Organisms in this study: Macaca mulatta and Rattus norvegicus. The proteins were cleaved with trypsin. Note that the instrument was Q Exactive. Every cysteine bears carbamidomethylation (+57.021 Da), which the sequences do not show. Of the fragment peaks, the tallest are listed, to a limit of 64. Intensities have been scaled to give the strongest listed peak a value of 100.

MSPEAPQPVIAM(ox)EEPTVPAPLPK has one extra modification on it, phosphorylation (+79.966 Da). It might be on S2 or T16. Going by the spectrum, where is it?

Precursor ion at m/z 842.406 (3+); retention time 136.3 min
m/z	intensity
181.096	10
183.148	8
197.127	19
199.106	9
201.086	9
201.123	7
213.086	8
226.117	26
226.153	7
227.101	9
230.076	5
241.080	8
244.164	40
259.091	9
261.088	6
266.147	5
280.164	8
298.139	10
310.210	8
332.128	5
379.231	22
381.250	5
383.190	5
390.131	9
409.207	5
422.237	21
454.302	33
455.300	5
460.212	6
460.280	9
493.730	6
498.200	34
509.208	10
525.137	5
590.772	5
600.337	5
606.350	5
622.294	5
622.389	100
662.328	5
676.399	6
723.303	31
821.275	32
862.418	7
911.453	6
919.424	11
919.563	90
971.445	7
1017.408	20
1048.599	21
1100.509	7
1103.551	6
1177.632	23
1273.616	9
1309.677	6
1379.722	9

The modified residue is S2: MS(ph)PEAPQPVIAM(ox)EEPTVPAPLPK. Checked against b7 at 821.275, y9 at 919.563 and y11 at 1177.632: S2 fits, no fit for T16.

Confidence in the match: high, 99%
Identified fragments: 181.10 internal PT-H2O | 197.13 internal PV | 199.11 internal PT | 201.09 internal EA | 201.12 internal TV | 226.12 internal PQ | 226.15 y2-H2O | 227.10 internal PE | 241.08 internal EE-H2O | 244.16 y2 | 259.09 internal EE | 266.15 internal PAP | 298.14 internal PEA | 310.21 internal PVI | 379.23 internal PAPL | 381.25 internal PVIA | 422.24 internal PQPV | 454.30 y4 | 460.28 y9++ | 498.20 b5-H3PO4 | 525.14 b4 | 622.39 y6 | 723.30 b7-H3PO4 | 821.28 b7 | 919.42 b9-H3PO4 | 919.56 y9 | 1017.41 b9 | 1048.60 y10 | 1103.55 b11-H3PO4 | 1177.63 y11